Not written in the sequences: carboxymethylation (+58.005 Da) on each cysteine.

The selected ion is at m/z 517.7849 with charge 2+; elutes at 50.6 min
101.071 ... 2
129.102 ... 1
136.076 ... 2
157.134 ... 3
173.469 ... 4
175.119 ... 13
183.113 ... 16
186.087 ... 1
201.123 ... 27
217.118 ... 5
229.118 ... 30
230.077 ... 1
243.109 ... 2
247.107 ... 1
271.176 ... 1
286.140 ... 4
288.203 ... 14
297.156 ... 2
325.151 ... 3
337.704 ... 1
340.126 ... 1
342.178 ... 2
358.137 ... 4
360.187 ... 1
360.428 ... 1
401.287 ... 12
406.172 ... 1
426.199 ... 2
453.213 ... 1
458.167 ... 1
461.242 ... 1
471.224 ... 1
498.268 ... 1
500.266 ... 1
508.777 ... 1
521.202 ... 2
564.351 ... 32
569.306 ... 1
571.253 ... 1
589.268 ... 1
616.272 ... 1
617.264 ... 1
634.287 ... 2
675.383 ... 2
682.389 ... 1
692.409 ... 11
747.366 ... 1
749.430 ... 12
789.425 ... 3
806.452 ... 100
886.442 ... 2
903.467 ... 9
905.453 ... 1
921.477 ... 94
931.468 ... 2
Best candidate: IDGGQYILR (99%)
Modified residues: none; Formula: C46H75N13O14; Error: -0.4 ppm; Backbone bonds with an ion: 8 of 8; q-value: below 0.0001; Observed mass: 1033.555 Da
Peak assignments: y1 = 175.119, y2 = 288.203, y3 = 401.287, y4 = 564.351, y5 = 692.409, y6 = 749.430, y7 = 806.452, y8 = 921.477, y8^2 = 461.242, b2 = 229.118, b3 = 286.140, b5 = 471.224, b6 = 634.287, b7 = 747.366, y2-NH3 = 271.176, y5-NH3 = 675.383, y7-NH3 = 789.425, y8-H2O = 903.467, b4-H2O = 325.151, b5-H2O = 453.213, b6-H2O = 616.272, a2 = 201.123, precursor-H2O^2 = 508.777, int GQ = 186.087, int DGG = 230.077, int GGQ = 243.109, int DGGQ = 358.137, int GGQY = 406.172, immonium Q = 101.071, immonium Y = 136.076

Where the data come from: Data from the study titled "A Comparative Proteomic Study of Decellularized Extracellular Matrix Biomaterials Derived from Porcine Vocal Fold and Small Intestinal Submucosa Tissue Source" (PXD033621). Taxon: Sus scrofa. Sample conditions: material: vocal fold; treatment: decellularized. The digestion used trypsin. Data were collected on Orbitrap Fusion.